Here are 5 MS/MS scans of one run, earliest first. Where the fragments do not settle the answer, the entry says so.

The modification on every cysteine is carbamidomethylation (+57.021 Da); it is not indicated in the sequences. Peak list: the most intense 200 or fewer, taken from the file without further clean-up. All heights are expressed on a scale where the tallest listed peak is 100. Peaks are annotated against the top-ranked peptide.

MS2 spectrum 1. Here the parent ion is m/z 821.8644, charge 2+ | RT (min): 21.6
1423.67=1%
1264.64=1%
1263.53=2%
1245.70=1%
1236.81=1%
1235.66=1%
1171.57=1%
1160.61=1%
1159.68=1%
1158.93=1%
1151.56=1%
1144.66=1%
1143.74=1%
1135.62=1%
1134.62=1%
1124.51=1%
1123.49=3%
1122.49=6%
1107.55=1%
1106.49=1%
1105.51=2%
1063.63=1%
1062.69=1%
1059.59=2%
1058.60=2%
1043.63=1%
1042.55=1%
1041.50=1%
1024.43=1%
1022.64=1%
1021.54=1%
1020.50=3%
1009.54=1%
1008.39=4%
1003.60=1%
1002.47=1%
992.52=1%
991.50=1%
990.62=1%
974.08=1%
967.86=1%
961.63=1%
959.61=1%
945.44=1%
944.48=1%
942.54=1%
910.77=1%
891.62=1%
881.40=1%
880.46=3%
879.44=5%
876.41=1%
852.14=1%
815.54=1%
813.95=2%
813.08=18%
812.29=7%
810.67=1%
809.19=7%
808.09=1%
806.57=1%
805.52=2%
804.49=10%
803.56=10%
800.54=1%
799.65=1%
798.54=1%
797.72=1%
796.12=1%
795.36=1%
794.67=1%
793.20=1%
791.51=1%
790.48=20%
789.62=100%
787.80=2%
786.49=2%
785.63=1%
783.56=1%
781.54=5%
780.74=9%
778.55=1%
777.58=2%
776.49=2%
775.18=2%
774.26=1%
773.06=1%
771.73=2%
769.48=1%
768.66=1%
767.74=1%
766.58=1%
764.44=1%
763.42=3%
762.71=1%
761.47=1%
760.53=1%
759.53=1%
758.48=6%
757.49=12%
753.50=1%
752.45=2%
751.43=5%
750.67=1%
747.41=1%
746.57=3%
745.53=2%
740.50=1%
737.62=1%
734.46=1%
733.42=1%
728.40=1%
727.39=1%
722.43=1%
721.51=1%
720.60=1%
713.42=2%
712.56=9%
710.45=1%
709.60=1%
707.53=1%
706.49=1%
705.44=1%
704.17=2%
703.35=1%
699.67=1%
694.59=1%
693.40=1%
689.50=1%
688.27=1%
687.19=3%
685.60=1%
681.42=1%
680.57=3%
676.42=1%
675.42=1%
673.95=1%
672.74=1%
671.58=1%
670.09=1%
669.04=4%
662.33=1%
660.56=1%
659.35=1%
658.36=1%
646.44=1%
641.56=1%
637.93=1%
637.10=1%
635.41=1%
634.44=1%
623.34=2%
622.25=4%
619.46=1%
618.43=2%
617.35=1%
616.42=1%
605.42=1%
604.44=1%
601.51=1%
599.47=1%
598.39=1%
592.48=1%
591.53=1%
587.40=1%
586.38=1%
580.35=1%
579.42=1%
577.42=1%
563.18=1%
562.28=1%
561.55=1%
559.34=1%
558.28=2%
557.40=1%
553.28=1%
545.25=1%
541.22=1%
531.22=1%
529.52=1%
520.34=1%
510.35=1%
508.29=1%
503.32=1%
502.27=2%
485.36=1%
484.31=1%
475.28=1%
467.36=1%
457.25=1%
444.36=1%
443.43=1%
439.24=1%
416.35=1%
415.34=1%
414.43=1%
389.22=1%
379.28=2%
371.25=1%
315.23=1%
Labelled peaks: y10^2+ 618.43 | y5 622.25 | y5 isotope 623.34 | y11^2+ 669.04 | y12^2+ 712.56 | y6 751.43 | y6 isotope 752.45 | b7 763.42 | b7 isotope 764.44 | parent-H2O^2+ 812.29 | y7 879.44 | y7 isotope 880.46 | y8 1008.39 | y8 isotope 1009.54 | b9 1020.50 | b9 isotope 1021.54 | y9-NH3 1105.51 | y9-NH3 isotope 1106.49 | y9 1122.49 | y9 isotope 1123.49 | b11 1263.53 | b11 isotope 1264.64
Proposed peptide: SMSTLNEKENEM[+15.9949]GR at M+1
Conf.: firm, 99%

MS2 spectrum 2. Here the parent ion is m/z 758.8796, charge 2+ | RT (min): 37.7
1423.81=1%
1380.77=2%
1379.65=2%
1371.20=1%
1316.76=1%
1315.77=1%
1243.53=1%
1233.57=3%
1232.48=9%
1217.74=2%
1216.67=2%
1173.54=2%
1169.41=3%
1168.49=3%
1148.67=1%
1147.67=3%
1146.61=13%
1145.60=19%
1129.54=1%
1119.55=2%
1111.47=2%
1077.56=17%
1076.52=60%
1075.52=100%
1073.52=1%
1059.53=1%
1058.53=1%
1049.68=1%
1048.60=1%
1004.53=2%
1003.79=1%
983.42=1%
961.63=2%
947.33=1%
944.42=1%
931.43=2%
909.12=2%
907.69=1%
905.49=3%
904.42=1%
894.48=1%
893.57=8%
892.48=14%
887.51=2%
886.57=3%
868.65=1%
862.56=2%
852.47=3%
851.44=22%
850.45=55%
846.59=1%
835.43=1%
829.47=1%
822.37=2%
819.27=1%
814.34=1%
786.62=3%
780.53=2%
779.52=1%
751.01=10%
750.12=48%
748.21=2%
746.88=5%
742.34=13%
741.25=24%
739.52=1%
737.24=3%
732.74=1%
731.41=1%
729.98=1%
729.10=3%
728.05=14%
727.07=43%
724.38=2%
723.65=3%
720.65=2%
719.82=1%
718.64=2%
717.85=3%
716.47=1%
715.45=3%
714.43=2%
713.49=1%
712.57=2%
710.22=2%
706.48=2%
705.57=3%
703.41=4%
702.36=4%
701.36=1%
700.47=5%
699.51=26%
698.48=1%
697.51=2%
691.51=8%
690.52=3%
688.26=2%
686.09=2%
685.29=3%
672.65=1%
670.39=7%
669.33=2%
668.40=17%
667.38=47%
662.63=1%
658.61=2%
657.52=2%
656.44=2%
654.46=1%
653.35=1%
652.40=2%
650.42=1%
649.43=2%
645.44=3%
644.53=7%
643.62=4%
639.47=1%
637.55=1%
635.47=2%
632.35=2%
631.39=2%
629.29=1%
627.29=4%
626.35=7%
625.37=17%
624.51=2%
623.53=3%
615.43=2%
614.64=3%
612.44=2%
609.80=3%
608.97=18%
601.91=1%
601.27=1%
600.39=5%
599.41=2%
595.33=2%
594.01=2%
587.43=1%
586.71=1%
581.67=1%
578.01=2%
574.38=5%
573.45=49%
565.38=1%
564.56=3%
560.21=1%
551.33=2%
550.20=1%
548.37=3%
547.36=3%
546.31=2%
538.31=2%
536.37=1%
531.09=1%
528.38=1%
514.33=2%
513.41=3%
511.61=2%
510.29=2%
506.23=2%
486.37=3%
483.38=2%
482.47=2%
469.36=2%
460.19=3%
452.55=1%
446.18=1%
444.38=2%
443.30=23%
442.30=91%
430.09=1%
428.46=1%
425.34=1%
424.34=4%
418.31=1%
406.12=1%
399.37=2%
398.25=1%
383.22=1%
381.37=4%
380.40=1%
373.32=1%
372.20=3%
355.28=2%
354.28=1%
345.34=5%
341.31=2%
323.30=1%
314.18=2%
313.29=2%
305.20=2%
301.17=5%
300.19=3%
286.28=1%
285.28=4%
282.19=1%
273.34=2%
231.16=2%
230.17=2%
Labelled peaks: y2-NH3 231.16 | b3 301.17 | y3 345.34 | b4-NH3 355.28 | b4 372.20 | b4 isotope 373.32 | y4-H2O 424.34 | y4-H2O isotope 425.34 | y4 442.30 | y4 isotope 443.30 | y5 513.41 | y12^2+ 573.45 | y13^2+ 608.97 | b6 625.37 | b6 isotope 626.35 | y7 667.38 | y7 isotope 668.40 | b15^2+ 699.51 | parent-H2O^2+ 750.12 | b9 850.45 | b9 isotope 851.44 | y10 892.48 | y10 isotope 893.57 | b12 1075.52 | b12 isotope 1076.52 | y12 1145.60 | y12 isotope 1146.61 | b15-H2O 1379.65 | b15-H2O isotope 1380.77
Proposed peptide: DNAAPRPGAPGAPPQT
Conf.: firm, 99%
Error: +1.1 ppm

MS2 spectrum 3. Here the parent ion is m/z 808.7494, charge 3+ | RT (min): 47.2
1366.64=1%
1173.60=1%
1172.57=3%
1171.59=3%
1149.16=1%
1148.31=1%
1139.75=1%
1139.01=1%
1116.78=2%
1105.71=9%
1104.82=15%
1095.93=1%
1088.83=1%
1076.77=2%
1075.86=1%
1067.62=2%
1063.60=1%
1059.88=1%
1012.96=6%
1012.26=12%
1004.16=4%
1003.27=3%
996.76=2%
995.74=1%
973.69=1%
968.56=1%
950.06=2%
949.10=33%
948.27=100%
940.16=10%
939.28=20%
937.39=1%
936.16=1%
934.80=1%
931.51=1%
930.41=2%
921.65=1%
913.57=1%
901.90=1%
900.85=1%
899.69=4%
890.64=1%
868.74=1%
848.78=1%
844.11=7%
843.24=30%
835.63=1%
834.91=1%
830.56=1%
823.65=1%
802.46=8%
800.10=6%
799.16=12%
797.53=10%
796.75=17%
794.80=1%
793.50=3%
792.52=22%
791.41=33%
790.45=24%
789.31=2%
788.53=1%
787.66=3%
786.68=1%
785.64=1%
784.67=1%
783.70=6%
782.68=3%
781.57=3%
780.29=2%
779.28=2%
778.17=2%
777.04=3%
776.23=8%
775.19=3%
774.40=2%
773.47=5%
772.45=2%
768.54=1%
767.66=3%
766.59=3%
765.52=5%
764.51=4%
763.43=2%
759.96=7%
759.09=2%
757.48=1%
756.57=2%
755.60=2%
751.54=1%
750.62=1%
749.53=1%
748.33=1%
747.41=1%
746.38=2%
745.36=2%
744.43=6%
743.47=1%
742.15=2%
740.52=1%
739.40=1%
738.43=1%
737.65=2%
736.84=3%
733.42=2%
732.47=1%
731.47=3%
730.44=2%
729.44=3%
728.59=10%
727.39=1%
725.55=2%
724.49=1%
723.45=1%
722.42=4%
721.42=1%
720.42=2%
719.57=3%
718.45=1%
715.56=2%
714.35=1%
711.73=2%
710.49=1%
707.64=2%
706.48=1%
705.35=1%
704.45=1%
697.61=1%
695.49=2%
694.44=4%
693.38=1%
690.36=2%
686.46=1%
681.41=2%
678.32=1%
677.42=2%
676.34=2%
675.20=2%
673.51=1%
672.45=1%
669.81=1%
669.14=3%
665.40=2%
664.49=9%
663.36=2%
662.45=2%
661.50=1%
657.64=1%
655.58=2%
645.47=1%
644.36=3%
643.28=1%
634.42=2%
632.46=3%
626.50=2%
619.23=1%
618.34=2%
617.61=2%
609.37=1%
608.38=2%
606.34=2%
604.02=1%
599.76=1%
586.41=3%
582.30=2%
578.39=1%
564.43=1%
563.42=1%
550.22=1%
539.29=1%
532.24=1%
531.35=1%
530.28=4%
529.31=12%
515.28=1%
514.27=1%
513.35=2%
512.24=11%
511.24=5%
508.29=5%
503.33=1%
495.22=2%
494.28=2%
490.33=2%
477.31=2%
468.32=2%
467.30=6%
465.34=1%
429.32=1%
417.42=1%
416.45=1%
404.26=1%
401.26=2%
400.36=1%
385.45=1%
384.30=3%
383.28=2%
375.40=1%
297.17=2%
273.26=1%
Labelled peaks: b5-NH3 or y4-NH3 512.24 | y4 or b5 529.31 | y10^2+ 586.41 | y5 644.36 | y5 isotope 645.47 | y11^2+ 664.49 | y12^2+ 728.59 | y6 731.47 | y6 isotope 732.47 | parent-H2O^3+ 802.46 | y14^2+ 843.24 | y15^2+ 899.69 | y16^2+ or b17^2+ 948.27 | y17^2+ 1012.26 | y19^2+ 1104.82 | y10 1171.59
Proposed peptide: QSGQQPITQQRPTNQSDIQIR at M+1
Conf.: good, 90%
Species: Magallana gigas

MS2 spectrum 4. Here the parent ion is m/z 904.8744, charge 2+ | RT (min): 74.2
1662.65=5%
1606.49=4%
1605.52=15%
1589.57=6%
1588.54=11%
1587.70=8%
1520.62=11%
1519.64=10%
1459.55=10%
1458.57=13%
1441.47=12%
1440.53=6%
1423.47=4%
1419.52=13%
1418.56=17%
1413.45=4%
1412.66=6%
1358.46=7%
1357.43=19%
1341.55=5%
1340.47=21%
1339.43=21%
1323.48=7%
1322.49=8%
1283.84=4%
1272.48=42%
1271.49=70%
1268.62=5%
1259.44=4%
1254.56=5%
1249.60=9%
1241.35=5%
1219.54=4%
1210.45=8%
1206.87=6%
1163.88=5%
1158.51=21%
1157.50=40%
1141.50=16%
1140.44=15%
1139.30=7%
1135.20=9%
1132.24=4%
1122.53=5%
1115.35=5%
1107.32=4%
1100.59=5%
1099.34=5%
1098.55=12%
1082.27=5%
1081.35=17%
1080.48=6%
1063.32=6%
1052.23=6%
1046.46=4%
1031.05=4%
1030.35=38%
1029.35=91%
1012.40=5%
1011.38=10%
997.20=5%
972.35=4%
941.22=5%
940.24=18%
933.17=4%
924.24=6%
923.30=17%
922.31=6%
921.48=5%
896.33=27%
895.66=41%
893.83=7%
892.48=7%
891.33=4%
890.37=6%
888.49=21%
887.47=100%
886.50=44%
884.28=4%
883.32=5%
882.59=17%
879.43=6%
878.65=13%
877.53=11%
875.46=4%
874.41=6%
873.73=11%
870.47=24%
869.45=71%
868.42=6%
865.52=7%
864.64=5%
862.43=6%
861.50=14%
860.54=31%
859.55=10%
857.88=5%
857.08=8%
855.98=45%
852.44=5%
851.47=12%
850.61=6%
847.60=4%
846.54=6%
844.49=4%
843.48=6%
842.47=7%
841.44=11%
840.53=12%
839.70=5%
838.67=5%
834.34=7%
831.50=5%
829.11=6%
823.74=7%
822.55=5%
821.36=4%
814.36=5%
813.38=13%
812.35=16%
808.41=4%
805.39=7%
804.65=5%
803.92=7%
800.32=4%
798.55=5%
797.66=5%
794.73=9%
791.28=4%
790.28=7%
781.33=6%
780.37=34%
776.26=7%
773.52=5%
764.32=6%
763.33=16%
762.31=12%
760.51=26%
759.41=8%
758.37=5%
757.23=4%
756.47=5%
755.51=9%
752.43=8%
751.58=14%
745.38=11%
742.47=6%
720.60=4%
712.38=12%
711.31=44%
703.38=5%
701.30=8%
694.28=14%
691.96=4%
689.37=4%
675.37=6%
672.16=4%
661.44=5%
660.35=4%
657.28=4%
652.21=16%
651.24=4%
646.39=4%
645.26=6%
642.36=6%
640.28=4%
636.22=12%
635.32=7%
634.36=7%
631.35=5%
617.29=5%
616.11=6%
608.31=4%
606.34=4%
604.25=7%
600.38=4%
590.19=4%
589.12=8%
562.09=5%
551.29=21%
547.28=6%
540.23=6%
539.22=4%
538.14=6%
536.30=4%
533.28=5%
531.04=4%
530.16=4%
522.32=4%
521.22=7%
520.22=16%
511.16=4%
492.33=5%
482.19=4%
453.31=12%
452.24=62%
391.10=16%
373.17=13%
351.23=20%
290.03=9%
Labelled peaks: none made
Proposed peptide: none found

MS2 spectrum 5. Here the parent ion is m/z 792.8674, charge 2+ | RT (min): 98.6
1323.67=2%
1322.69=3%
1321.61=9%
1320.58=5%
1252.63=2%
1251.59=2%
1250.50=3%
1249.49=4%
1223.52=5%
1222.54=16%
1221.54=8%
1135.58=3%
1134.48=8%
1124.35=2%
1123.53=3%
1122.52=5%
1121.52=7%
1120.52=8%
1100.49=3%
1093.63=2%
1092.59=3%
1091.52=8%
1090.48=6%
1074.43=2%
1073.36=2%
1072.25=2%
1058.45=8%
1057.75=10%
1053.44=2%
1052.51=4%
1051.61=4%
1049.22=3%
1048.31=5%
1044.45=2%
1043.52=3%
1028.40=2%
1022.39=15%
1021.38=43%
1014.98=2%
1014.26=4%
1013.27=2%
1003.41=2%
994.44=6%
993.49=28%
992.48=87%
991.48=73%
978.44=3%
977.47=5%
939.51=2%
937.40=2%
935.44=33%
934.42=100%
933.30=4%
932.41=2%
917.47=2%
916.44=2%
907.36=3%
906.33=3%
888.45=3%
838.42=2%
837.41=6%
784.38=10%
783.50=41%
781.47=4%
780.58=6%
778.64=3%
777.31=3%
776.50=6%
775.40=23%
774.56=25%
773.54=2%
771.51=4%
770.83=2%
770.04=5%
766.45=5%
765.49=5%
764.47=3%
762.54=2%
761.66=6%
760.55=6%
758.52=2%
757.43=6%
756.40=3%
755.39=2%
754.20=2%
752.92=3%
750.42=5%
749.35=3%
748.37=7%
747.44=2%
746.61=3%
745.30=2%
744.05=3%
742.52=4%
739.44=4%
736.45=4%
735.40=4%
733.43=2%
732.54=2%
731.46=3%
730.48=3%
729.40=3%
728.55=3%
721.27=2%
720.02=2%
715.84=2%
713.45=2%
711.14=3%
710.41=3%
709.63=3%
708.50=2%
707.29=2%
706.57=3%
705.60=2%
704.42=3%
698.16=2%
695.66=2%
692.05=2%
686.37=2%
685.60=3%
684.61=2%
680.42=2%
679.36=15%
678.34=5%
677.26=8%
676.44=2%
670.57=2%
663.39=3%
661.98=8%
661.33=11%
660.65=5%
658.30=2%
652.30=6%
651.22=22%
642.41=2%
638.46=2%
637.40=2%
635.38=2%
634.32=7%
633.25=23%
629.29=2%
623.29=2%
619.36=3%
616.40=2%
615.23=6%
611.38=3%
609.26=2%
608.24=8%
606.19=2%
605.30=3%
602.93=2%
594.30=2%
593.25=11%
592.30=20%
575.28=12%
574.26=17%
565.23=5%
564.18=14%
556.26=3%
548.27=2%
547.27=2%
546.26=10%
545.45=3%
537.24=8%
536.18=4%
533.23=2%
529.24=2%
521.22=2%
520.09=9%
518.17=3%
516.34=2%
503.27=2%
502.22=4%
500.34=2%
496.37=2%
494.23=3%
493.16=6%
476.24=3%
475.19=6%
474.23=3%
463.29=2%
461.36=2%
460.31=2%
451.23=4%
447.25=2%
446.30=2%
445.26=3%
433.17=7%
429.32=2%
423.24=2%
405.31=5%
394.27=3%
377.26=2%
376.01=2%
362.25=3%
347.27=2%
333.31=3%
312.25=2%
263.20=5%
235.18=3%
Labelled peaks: y3 423.24 | b4-H2O 433.17 | a5 536.18 | y4 537.24 | b5-H2O 546.26 | b5 564.18 | b5 isotope 565.23 | y5 608.24 | y5 isotope 609.26 | b6-H2O 633.25 | b6 651.22 | b6 isotope 652.30 | y6-H2O 661.33 | y6 679.36 | y6 isotope 680.42 | b7 748.37 | b7 isotope 749.35 | y7 750.42 | parent-H2O^2+ 783.50 | y8 837.41 | y8 isotope 838.42 | b9 906.33 | y9-H2O 916.44 | y9 934.42 | y9 isotope 935.44 | b10 977.47 | b10 isotope 978.44 | y10 1021.38 | y10 isotope 1022.39
Proposed peptide: N[+0.9840]GYDLSPSAAANFTR
Conf.: firm, 98%
Error: -0.9 ppm; Species: Magallana gigas

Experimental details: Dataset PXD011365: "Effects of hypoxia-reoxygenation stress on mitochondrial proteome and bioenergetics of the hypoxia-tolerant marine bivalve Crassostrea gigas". Sampled organism(s): Magallana gigas. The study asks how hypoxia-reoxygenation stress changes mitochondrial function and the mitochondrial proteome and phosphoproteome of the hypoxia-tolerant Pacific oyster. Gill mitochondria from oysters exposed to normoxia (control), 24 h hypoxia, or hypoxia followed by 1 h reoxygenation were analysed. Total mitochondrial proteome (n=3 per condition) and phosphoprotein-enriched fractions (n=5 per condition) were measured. Sample details: material: gill mitochondria; extract: phosphoprotein-enriched mitochondrial proteins. The protease used was trypsin. Which fragmentation method? CID. Fragment tolerance: 0.5 m/z.